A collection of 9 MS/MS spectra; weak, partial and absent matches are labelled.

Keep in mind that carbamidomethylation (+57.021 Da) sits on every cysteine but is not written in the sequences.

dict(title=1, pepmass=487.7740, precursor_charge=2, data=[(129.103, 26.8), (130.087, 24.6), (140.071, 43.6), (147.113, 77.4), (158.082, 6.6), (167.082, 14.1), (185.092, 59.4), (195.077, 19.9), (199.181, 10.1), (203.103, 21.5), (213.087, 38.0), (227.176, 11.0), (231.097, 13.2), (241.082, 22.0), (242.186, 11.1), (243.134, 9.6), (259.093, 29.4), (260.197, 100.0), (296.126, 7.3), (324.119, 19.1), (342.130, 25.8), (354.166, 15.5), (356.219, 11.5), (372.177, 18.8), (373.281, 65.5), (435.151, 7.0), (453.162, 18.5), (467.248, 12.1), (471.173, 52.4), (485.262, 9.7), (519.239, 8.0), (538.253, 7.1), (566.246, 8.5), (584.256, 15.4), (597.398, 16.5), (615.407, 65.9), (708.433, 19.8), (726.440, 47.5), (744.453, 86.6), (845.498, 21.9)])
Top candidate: ETEELLLK (firm, 98%)
Modified residues: none
Calculated mass: 973.5332 Da
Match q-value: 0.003
Observed mass: 973.533 Da
Fragment annotation:
y1-H2O	129.103
y1-NH3	130.087
y1	147.113
internal-LL-CO	199.181
a2	203.103
b2-H2O	213.087
internal-LL	227.176
b2	231.097
internal-EE-H2O	241.082
y2-H2O	242.186
internal-EL	243.134
internal-EE	259.093
y2	260.197
b3-H2O	342.130
internal-EEL-H2O	354.166
internal-ELL	356.219
internal-EEL	372.177
y3	373.281
b4-H2O	471.173
internal-EELL	485.262
b5-H2O	584.256
y5-H2O	597.398
y5	615.407
y6-H2O	726.440
y6	744.453
y7	845.498

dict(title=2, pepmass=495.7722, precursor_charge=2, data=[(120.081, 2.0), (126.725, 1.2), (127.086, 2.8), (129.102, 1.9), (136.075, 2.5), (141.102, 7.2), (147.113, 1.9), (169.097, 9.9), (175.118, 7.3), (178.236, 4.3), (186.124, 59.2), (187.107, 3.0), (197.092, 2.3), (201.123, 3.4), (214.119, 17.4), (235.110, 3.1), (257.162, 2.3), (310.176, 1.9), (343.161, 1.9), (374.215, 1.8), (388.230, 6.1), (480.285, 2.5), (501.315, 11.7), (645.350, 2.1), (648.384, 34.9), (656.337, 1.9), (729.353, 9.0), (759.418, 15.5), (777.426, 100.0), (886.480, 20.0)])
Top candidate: NVEFINVR (good, 95%)
Modified residues: none
Calculated mass: 989.5294 Da
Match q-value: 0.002
Observed mass: 989.530 Da
Fragment annotation:
imm F	120.081
y1	175.118
a2	186.124
b2-NH3	197.092
b2	214.119
y2-NH3	257.162
b3	343.161
y3	388.230
y4	501.315
y5	648.384
y6-H2O	759.418
y6	777.426

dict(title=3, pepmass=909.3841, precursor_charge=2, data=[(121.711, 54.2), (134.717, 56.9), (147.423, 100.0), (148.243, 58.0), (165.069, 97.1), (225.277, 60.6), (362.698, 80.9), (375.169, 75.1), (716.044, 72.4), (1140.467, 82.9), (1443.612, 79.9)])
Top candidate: none found
Observed mass: 1816.754 Da

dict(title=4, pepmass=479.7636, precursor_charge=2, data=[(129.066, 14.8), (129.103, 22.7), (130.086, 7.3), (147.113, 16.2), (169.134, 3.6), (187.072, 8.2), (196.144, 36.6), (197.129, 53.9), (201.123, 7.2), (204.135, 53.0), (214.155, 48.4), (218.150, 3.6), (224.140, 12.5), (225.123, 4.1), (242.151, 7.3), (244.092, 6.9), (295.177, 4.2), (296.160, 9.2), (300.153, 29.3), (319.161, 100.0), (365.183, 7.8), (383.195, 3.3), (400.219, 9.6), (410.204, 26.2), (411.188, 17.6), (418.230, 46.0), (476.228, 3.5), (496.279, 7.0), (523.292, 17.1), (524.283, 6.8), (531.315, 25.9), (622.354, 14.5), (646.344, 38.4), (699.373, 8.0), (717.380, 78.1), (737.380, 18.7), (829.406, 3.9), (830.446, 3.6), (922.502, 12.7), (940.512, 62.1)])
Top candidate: QLLDIGDGK (good, 90%)
Modified residues: none
Calculated mass: 957.5131 Da
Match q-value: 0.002
Observed mass: 957.513 Da
Fragment annotation:
y1-H2O	129.103
y1-NH3	130.086
y1	147.113
y2	204.135
a2	214.155
b2-H2O	224.140
b2-NH3	225.123
b2	242.151
y3	319.161
b6-H2O	622.354
y7-H2O	699.373
y7	717.380
b7-H2O	737.380

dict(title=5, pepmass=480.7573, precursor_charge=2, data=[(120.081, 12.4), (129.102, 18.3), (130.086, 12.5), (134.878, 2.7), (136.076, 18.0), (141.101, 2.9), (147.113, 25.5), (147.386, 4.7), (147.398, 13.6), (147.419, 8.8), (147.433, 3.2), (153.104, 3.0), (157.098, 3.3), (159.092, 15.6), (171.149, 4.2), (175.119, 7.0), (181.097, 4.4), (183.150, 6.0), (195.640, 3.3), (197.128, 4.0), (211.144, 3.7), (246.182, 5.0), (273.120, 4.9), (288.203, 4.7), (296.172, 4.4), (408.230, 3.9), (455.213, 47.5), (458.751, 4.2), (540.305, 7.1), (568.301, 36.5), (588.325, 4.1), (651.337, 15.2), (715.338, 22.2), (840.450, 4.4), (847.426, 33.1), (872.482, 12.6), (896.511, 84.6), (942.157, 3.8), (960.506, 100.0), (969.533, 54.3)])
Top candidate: no peptide assigned
Observed mass: 959.500 Da

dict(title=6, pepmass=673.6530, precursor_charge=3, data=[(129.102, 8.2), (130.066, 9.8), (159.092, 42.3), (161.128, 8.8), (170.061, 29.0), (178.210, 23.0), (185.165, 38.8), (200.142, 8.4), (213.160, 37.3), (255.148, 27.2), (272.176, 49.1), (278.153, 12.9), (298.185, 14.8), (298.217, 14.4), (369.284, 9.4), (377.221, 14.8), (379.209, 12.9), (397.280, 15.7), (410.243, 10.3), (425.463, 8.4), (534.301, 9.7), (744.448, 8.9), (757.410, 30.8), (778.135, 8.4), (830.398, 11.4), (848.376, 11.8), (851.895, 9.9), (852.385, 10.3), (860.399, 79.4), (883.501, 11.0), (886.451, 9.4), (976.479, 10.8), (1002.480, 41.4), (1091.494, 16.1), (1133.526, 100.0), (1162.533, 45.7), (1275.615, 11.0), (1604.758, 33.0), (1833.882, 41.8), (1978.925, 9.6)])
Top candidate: unassigned
Observed mass: 2017.937 Da

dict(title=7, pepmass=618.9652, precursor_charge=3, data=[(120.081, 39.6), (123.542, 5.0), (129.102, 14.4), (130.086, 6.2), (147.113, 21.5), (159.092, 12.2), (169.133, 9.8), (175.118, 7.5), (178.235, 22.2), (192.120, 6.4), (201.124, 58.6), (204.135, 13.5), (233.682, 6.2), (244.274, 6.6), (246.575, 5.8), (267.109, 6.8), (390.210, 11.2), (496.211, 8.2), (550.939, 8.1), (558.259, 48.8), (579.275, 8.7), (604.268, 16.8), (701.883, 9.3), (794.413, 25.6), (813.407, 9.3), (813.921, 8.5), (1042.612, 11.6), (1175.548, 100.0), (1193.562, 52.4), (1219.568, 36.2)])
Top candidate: not identified
Observed mass: 1853.874 Da

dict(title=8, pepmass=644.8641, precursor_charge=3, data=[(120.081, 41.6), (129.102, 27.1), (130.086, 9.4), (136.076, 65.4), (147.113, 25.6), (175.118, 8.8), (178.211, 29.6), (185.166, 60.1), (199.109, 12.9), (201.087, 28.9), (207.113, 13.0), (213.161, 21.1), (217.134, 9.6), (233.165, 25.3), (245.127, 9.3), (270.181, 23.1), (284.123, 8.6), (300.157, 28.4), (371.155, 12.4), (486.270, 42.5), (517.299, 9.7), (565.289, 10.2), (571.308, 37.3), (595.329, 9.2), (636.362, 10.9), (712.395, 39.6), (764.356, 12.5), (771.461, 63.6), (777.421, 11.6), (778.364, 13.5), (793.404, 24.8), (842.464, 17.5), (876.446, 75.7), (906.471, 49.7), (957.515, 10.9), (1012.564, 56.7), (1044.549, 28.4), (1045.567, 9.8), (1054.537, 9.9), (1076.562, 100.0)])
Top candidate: unknown
Observed mass: 1931.570 Da

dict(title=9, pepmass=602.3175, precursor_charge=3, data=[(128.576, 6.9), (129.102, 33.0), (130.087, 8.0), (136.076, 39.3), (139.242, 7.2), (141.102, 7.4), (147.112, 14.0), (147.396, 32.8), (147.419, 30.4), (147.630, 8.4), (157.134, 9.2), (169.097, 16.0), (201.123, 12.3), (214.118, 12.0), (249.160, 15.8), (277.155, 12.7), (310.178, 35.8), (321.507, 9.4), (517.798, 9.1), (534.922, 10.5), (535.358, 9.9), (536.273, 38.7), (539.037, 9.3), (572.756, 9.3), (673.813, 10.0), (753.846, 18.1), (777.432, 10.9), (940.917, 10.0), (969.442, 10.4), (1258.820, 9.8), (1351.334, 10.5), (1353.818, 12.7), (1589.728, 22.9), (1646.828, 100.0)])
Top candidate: none found
Observed mass: 1803.931 Da

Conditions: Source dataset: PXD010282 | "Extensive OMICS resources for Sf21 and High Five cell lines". The study's record names Spodoptera frugiperda and Trichoplusia ni. Protein digestion was performed with trypsin. Multiply charged fragments may be listed at their singly charged m/z, since the data were charge-deconvoluted.